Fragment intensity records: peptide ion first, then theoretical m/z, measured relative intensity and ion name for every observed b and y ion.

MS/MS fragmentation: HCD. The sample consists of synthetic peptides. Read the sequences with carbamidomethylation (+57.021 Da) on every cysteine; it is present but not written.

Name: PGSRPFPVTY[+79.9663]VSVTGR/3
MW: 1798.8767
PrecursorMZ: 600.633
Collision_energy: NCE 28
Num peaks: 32
155.081 3 b2
175.119 6 y1
232.140 8 y2
248.137 2 b5++
309.682 1 y6++
321.672 21 b6++
333.188 25 y3
370.198 70 b7++
398.215 8 b4
419.732 40 b8++
432.257 25 y4
470.256 25 b9++
481.721 34 y8++
495.267 3 b5
519.289 100 y5
579.781 22 y10++
591.771 41 b10++
618.357 49 y6
641.305 10 b11++
642.336 58 b6
684.821 6 b12++
701.842 2 y12++
739.389 1 b7
823.409 9 y14++
838.457 51 b8
851.919 36 y15++
861.387 42 y7
939.505 10 b9
962.434 64 y8
1061.503 9 y9
1158.555 4 y10
1182.534 9 b10

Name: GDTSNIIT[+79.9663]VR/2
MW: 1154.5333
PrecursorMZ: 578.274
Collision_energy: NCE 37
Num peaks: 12
173.056 26 b2
175.119 100 y1
274.103 31 b3
274.187 86 y2
341.188 4 y5++
361.135 5 b4
455.201 13 y3
475.178 15 b5
492.250 35 y8++
568.285 18 y4
588.262 8 b6
882.444 13 y7

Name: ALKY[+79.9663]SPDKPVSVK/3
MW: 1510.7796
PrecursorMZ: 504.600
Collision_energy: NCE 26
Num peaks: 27
147.113 15 y1
185.128 10 b2
246.181 2 y2
265.171 5 y5++
329.218 9 y6++
333.213 4 y3
428.186 2 b7++
432.282 1 y4
435.258 5 y8++
478.774 2 y9++
492.234 7 b8++
529.334 29 y5
540.760 1 b9++
556.253 3 b4
590.294 3 b10++
600.289 28 y10++
633.810 7 b11++
643.285 8 b5
657.429 3 y6
664.336 100 y11++
683.344 11 b12++
720.879 6 y12++
772.456 1 y7
855.365 13 b7
869.509 2 y8
956.541 1 y9
983.460 2 b8

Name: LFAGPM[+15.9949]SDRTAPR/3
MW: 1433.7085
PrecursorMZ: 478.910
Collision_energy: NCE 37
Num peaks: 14
175.119 29 y1
261.160 38 b2
272.172 19 y2
300.682 67 y5++
343.209 14 y3
358.196 10 y6++
401.712 19 y7++
444.257 19 y4
475.230 5 y8++
523.756 14 y9++
552.267 48 y10++
587.785 100 y11++
600.358 14 y5
661.320 24 y12++

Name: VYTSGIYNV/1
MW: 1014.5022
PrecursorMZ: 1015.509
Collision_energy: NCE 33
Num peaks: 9
232.129 45 y2
263.139 100 b2
364.187 43 b3
395.193 32 y3
451.219 5 b4
508.240 71 b5
621.324 39 b6
784.388 5 b7
898.430 4 b8

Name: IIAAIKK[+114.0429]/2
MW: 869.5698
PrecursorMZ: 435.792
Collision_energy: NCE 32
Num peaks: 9
227.175 28 b2
261.156 15 y1
298.213 5 b3
369.250 3 b4
389.251 51 y2
502.335 19 y3
573.372 18 y4
644.409 100 y5
757.493 13 y6

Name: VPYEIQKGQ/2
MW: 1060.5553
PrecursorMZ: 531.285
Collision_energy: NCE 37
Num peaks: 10
147.076 26 y1
197.128 36 b2
204.098 18 y2
332.193 100 y3
460.251 48 y4
481.751 30 y8++
489.234 16 b4
573.336 45 y5
702.378 63 y6
865.441 48 y7

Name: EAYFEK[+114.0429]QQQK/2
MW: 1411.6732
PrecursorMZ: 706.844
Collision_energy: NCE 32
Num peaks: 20
147.113 23 y1
201.087 52 b2
275.171 13 y2
364.150 28 b3
387.217 4 y5++
403.230 17 y3
451.738 5 y6++
511.219 5 b4
525.272 28 y7++
531.289 35 y4
606.804 24 y8++
640.261 3 b5
642.323 5 y9++
773.426 78 y5
882.399 5 b6
902.469 99 y6
1010.458 3 b7
1049.537 100 y7
1138.516 3 b8
1212.601 26 y8

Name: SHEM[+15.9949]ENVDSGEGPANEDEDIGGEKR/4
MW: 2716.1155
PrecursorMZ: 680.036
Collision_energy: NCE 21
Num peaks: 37
225.098 2 b2
303.214 2 y2
315.613 1 b5++
330.195 1 y6++
372.634 14 b6++
422.169 23 b7++
477.223 19 y13+++
479.682 18 b8++
496.230 28 y14+++
501.176 4 b4
523.198 13 b9++
539.245 4 y15+++
546.299 1 y5
551.709 4 b10++
558.252 10 y16+++
574.265 2 y10++
587.263 19 y17+++
616.230 12 b11++
625.605 7 y18+++
630.219 5 b5
631.286 6 y11++
644.741 12 b12++
658.628 3 y19+++
666.805 5 y12++
715.331 70 y13++
743.842 100 y14++
808.363 21 y15++
836.874 37 y16++
843.330 19 b7
880.390 42 y17++
937.904 44 y18++
958.357 13 b8
987.438 2 y19++
1045.389 5 b9
1102.411 4 b10
1231.453 3 b11
1288.475 2 b12

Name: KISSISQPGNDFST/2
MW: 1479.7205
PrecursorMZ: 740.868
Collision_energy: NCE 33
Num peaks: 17
120.066 26 y1
207.098 36 y2
242.186 8 b2
329.218 10 b3
354.166 2 y3
416.250 3 b4
469.193 2 y4
529.334 24 b5
564.288 8 b11++
616.366 8 b6
637.822 2 b12++
737.310 100 y7
744.425 73 b7
898.499 6 b9
1012.542 7 b10
1127.569 25 b11
1274.638 6 b12

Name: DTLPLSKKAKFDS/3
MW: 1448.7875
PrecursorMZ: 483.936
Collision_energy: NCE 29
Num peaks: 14
106.050 2 y1
217.082 18 b2
412.237 2 y7++
455.753 3 y8++
496.240 1 y4
512.295 4 y9++
560.822 100 y10++
567.277 2 y5
617.364 37 y11++
667.888 2 y12++
672.880 2 b12++
695.372 2 y6
910.499 4 y8
1023.583 1 y9